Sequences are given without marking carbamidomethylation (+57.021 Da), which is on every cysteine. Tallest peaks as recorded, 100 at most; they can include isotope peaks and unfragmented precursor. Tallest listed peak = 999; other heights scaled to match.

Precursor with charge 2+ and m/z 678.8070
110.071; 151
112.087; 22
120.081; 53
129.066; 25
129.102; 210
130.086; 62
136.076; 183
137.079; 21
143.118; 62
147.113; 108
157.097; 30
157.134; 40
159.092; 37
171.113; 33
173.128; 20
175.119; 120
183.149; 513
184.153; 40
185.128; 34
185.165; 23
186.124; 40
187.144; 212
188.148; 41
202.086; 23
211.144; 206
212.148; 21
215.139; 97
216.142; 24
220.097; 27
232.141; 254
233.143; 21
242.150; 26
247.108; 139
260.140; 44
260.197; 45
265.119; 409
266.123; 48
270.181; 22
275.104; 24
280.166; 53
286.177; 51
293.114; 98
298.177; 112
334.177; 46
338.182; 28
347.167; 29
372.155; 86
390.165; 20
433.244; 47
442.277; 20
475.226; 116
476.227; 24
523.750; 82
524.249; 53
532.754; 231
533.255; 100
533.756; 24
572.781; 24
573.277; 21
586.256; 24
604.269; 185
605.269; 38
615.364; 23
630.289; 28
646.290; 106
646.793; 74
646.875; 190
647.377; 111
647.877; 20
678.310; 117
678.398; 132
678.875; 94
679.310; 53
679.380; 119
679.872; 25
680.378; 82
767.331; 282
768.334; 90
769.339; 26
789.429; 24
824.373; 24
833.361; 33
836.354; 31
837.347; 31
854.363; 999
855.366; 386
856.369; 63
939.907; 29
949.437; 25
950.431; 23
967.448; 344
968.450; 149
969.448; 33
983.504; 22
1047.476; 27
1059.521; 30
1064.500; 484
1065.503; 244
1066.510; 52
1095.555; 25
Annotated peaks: 175.119 is y1+ +R; 232.141 is y2+ +G; 347.167 is y3+ +D; 475.226 is y4+ +Q; 604.269 is y5+ +E; 767.331 is y6+ +Y; 854.363 is y7+ +S; 967.448 is y8+ +L; 1064.500 is y9+ +P; 532.754 is y9++; 293.114 is b2+ +EY; 390.165 is b3+ +P; 586.256 is y5-H2O+; 836.354 is y7-H2O+; 949.437 is y8-H2O+; 1047.476 is y9-NH3+; 523.750 is y9-H2O++; 275.104 is b2-H2O+; 372.155 is b3-H2O+; 265.119 is a2+; 183.149 is PL-CO internal; 211.144 is PL internal; 280.166 is PLS-H2O internal; 298.177 is PLS internal; 112.087 is immonium R-NH3; 136.076 is immonium Y; 137.079 is immonium Y isotope; 184.153 is PL-CO internal isotope; 212.148 is PL internal isotope; 233.143 is y2+ isotope; 266.123 is a2+ isotope; 476.227 is y4+ isotope; 524.249 is y9-H2O++ isotope; 533.255 is y9++ isotope; 533.756 is y9++ 2nd isotope; 605.269 is y5+ isotope; 768.334 is y6+ isotope; 769.339 is y6+ 2nd isotope; 855.366 is y7+ isotope; 856.369 is y7+ 2nd isotope; 968.450 is y8+ isotope; 969.448 is y8+ 2nd isotope; 1065.503 is y9+ isotope; 1066.510 is y9+ 2nd isotope
Putative IDs:
- EYPLSYEQDGR [99%]
Error: +0.1 ppm
Explained intensity: 66%
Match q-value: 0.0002
Protein: Acetolactate synthase (ilvB, A0A857DJV9)
Protein positions: 376-386

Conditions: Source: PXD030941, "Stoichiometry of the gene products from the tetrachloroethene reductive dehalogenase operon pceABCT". Sample from Dehalobacter restrictus. The protease used was trypsin. Data were collected with HCD fragmentation on Orbitrap Exploris 480.